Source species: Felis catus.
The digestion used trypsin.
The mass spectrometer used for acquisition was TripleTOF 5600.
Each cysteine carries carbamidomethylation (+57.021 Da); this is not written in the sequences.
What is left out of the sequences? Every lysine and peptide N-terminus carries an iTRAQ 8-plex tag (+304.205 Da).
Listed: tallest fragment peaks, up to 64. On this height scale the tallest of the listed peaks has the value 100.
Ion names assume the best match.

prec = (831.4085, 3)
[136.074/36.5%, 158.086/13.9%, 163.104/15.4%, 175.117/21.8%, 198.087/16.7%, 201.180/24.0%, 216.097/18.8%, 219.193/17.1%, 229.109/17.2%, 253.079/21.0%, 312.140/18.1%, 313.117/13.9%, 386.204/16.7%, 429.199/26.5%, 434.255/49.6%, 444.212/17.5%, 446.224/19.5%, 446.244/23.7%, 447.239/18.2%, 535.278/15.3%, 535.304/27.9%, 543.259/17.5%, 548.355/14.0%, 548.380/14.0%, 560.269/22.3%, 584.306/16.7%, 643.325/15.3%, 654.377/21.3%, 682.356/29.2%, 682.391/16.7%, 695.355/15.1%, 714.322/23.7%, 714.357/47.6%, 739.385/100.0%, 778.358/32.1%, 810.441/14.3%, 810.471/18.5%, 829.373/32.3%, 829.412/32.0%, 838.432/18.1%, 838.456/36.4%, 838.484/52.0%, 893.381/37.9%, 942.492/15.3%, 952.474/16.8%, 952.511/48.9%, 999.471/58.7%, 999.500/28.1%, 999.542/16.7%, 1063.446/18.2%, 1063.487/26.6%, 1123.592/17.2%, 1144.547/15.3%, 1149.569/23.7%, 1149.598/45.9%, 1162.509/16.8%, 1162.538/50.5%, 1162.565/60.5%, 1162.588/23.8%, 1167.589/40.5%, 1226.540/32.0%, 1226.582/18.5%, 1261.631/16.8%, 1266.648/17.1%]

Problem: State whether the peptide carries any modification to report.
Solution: Yes, it is modified: oxidation on M15.

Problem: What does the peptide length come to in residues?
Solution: It has 20 residues.

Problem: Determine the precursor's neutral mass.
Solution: 2491.204 Da = 3 × (m/z − 1.00728).

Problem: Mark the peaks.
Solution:
739.39 b4
1162.54 y11-CH4SO
434.26 b1
952.51 b6
1149.60 b8-H2O
1167.59 b8
893.38 y8
136.07 Y immonium
838.46 b5
829.37 y8-CH4SO
778.36 y7
1226.54 y11
535.30 b2
1063.49 y10
446.24 y4
560.27 y5
175.12 y1
654.38 a3
543.26 y5-NH3
1266.65 b9

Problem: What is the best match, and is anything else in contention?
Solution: ETFGVNNTVYGIDAM[Oxidation]NPSSR - 0.99

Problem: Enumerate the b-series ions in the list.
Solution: b1, b2, b4, b5, b6, b8 and b9.

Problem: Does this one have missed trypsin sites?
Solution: No, none.

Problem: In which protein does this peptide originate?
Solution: Eukaryotic translation initiation factor 3 subunit J (EIF3J, A0ABI8A955), residues 132 to 151.